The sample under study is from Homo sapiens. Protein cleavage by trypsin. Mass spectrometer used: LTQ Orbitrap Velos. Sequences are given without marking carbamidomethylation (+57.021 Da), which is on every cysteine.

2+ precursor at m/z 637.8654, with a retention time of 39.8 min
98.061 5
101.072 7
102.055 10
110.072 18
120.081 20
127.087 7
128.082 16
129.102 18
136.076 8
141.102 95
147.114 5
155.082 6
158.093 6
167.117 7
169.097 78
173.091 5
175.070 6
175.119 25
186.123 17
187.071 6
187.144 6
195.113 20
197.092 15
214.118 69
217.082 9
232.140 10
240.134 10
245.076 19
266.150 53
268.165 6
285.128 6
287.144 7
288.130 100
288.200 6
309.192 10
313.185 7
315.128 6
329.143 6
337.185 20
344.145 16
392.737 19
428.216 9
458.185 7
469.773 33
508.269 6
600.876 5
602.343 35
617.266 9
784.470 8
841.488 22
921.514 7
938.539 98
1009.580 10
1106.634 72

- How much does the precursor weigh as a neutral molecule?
  It comes to 1273.716 Da, via (m/z − 1.00728) × 2.

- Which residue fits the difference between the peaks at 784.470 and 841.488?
  Taking the difference yields 57.018, in agreement with glycine (G), residue mass 57.021.

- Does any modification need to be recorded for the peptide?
  None to report.

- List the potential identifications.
  APPAPGPGQLTLR
Confidence: high, 99%

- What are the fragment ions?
    101.072 Q immonium
  127.087 int. PG-28
  141.102 a2
  155.082 int. PG
  158.093 y1-17
  167.117 int. PP-28
  169.097 b2
  175.119 y1
  195.113 int. PP
  266.150 b3
  288.200 y2
  309.192 a4
  337.185 b4
  392.737 y7^2+
  469.773 y9^2+
  602.343 y12^2+
  784.470 y7
  841.488 y8
  921.514 y9-17
  938.539 y9
  1009.580 y10
  1106.634 y11

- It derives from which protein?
  Synaptic vesicle membrane protein VAT-1 homolog (VAT1, Q99536), residues 70 to 82.

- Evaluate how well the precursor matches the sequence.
  The m/z calculates to 637.8644, so the error is +1.5 ppm.

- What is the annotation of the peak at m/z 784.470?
  m/z 784.470 corresponds to y7, i.e. the last 7 residues (PGQLTLR), charge 1+.